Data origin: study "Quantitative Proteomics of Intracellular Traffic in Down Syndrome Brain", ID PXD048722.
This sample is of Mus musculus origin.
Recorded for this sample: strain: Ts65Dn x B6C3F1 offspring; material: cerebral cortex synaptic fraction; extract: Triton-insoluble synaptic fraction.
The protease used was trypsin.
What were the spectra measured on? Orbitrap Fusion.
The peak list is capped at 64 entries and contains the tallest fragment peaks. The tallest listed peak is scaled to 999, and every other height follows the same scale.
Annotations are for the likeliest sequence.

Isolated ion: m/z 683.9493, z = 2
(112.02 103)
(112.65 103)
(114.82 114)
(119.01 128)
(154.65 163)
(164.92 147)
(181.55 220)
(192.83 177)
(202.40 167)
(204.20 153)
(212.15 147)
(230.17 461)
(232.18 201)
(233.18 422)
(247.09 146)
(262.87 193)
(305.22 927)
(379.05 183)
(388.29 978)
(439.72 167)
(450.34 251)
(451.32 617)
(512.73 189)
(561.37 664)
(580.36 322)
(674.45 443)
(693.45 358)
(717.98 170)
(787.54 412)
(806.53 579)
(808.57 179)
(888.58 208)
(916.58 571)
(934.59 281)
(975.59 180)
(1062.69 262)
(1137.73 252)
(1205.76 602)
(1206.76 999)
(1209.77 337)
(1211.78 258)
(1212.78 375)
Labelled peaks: y1 +K(+304.21) (451.32), y2 +E (580.36), y3 +L (693.45), y4 +L (806.53), y6 +AG (934.59), b3 +K(+304.21)AG (561.37), b4 +L (674.45), b5 +L (787.54), b6 +E (916.58), a6 (888.58), intact tag (305.22)
Candidate sequences:
1) K(+304.21)AGLLEK(+304.21) (0.40)
2) (+304.21)-KAGLLEK(+304.21) (0.15)
3) something unlisted (0.45)
Neutral mass: 1365.884 Da